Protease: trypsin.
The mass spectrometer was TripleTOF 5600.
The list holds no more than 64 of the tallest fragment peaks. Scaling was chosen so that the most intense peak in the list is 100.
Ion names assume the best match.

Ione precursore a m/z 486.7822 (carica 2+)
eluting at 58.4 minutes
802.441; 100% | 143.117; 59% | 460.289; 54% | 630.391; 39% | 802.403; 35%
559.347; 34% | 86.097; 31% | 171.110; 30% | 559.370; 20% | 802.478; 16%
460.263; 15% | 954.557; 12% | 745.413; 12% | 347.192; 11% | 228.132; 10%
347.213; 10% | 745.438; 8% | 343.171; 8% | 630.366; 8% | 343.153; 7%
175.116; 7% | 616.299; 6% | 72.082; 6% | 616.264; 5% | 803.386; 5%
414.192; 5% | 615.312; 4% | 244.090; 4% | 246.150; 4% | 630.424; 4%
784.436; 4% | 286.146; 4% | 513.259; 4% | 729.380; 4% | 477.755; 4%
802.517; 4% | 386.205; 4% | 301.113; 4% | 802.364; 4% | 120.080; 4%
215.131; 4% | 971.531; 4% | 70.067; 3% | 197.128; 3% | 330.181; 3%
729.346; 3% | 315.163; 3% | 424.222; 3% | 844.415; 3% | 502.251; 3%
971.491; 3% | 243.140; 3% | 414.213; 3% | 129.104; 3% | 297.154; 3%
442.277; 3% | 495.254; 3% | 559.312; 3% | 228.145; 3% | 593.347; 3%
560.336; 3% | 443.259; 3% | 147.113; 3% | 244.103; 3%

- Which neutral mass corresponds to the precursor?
  Result 971.550 Da; calc: (m/z − 1.00728) × 2.

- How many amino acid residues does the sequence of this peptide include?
  10 amino acid residues.

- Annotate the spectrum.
  imm V: 72.08
imm L/I: 86.10
a2: 143.12
b2: 171.11
y1: 175.12
LT-H2O internal: 197.13
LT internal: 215.13
b3: 228.13
y2-H2O: 228.15
GDA internal: 244.09
y2: 246.15
a4: 315.16
y3-NH3: 330.18
b4: 343.15
y3: 347.19
b5: 414.19
y4-H2O: 442.28
y4-NH3: 443.26
y4: 460.29
parent-H2O++: 477.76
b6-H2O: 495.25
b6: 513.26
y5: 559.35
y6: 630.39
y7: 745.41
y8-H2O: 784.44
y8: 802.44

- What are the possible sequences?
  GLGDAVLTAR
Estimated confidence: very strong

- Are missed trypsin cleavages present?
  Zero missed sites.

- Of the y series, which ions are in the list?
  y1, y2, y3, y4, y5, y6, y7 and y8.

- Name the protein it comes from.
  UTP--glucose-1-phosphate uridylyltransferase (Lreu_0372, A5VIG7, Limosilactobacillus reuteri), residues 108 to 117.

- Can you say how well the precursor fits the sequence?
  By calculation the m/z is 486.7773, which means an error of +10.1 ppm.